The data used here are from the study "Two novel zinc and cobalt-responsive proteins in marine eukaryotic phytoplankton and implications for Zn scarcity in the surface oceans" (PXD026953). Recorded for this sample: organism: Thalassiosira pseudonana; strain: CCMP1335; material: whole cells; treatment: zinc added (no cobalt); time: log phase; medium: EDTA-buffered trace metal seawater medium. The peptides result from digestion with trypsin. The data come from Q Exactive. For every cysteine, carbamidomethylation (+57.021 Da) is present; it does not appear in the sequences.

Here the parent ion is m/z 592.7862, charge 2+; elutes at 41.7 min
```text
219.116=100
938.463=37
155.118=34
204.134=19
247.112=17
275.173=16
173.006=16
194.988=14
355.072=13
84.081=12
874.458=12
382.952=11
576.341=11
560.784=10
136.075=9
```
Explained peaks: 204.134 is y(2)+ +GK | 275.173 is y(3)+ +A | 576.341 is y(6)+ +STL | 938.463 is y(9)+ +NTM[+15.9949] | 247.112 is b(2)+ +M[+15.9949]V | 219.116 is a(2)+ | 84.081 is immonium K-NH3
Putative peptide: M[+15.9949]VNTM[+15.9949]STLAGK
Probability correct: 90%
Formula: C47H85N13O18S2
Theoretical neutral mass: 1183.5577 Da
Precursor mass error: +0.1 ppm
Explained intensity: 64%
Backbone bonds with an ion: 4 of 10
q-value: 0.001
Order not fixed by the main ion series: M1-V2, N3-M5, S6-L8, G10-K11